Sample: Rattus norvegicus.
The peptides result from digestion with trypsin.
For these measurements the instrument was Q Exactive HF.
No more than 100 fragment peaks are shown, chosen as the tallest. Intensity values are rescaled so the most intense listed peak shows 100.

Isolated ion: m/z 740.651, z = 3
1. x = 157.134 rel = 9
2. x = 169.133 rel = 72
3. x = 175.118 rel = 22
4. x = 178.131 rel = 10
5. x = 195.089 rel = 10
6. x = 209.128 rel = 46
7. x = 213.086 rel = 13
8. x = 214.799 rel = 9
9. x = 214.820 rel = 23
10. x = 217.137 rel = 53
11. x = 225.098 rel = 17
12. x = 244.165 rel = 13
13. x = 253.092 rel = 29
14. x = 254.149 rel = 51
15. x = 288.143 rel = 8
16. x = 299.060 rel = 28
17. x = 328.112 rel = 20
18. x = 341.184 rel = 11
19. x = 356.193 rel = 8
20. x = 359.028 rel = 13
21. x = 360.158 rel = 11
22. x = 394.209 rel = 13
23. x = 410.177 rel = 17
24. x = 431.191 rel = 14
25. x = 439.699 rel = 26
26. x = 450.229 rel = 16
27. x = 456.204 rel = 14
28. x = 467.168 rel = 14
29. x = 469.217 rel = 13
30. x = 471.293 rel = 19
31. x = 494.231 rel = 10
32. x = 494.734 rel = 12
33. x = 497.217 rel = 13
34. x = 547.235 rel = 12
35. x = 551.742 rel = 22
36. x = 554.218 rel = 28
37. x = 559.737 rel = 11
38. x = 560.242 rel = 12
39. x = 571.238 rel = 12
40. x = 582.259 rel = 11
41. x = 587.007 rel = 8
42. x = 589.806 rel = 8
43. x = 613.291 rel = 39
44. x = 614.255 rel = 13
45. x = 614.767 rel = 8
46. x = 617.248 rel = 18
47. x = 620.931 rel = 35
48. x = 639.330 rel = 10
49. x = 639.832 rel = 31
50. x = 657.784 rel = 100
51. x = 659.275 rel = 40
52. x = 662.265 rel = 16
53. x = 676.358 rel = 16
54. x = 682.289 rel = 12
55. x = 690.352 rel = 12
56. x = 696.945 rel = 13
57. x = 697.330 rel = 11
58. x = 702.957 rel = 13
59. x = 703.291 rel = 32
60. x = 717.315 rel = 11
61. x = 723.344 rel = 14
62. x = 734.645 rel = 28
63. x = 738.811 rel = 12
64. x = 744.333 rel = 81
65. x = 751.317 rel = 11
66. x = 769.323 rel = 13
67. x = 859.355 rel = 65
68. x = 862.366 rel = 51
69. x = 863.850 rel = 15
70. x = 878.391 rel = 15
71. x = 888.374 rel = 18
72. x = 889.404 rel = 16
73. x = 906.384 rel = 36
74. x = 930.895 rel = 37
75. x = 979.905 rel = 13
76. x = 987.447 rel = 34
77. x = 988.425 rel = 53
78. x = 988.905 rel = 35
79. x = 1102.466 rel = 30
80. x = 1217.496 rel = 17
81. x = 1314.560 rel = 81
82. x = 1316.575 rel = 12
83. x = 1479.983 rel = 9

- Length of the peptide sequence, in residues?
  Length: 19 residues.

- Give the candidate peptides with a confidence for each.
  {"LMDHGQSHPDDKDMYSTRS": 0.99}

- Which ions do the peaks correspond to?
  657.784 (y11²⁺), 744.333 (y6), 1314.560 (y11), 859.355 (y7), 988.425 (y17²⁺), 217.137 (a2), 862.366 (y15²⁺), 659.275 (y17³⁺), 613.291 (y5), 930.895 (y16²⁺), 906.384 (b8), 620.931 (y16³⁺), 987.447 (y8), 703.291 (y18³⁺ 13C), 1102.466 (y9), 253.092 (int. DH), 734.645 (prec-H2O³⁺), 551.742 (y9²⁺), 328.112 (int. PDD), 888.374 (b8-H2O), 617.248 (b11²⁺), 1217.496 (y10), 410.177 (int. HGQS), 225.098 (int. SH), 450.229 (y4), 878.391 (a8), 456.204 (int. PDDK), 769.323 (b7), 702.957 (y18³⁺), 979.905 (b17²⁺), 497.217 (b4), 469.217 (a4), 213.086 (int. PD), 494.734 (y8²⁺ 13C), 682.289 (b6), 560.242 (b10²⁺ 13C), 738.811 (b13²⁺), 559.737 (b10²⁺), 751.317 (b7-H2O), 717.315 (y12-H2O²⁺), 360.158 (b3), 494.231 (y8²⁺)